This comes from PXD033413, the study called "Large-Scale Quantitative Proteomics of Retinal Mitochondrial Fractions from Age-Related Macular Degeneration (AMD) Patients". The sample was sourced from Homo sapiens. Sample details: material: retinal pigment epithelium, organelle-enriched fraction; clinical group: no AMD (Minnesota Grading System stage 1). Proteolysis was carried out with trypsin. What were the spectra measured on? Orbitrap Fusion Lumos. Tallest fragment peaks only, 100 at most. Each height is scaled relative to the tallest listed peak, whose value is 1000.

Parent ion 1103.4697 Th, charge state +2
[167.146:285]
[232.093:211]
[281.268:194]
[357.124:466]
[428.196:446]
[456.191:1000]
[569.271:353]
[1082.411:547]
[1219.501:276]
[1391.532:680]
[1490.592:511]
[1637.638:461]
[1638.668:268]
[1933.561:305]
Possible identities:
#1 C(cam)VN(-nh3)VIFVGDHGMEDVTC(cam)DR - 0.40
Measured neutral mass: 2204.925 Da
Interpreted peaks: b4 = 456.191, y12 = 1391.532, y9 = 1082.411, y13 = 1490.592, b3 = 357.124, y14 = 1637.638, a4 = 428.196, b5 = 569.271, y10 = 1219.501, b15-NH3 = 1638.668